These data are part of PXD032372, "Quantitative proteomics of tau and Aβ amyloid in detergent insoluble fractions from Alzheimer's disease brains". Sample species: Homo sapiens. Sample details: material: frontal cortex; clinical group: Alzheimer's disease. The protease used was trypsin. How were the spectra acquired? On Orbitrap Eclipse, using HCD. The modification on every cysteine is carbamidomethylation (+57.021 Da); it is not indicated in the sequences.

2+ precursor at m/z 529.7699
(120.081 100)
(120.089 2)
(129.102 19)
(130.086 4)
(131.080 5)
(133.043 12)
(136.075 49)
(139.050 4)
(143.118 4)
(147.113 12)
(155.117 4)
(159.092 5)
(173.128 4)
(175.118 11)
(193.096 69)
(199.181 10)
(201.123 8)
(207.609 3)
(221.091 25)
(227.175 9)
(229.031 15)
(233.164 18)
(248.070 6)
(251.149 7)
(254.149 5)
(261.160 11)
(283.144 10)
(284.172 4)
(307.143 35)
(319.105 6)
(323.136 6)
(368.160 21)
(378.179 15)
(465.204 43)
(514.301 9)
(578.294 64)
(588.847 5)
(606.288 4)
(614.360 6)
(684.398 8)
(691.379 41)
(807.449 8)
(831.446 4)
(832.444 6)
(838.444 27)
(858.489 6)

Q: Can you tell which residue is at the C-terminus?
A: The residue is lysine (K).

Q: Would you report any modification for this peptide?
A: No, nothing to report.

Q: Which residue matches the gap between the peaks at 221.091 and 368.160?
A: That is a gap of 147.069, so it matches phenylalanine (F) (residue mass 147.068).

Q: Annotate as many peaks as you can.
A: imm. F (120.081), a2 (193.096), y5 (578.294), imm. Y (136.075), y4 (465.204), y6 (691.379), y2 (307.143), y7 (838.444), b2 (221.091), b3 (368.160), y1-H2O (129.102), int. FL-CO (233.164), y3 (378.179), y1 (147.113), imm. C(cam) (133.043), int. FL (261.160), int. LI-CO (199.181), int. LI (227.175), int. IS (201.123), int. SAC (319.105), y1-NH3 (130.086), int. IS-CO (173.128)

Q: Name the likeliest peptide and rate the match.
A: GYFLISACK (99%)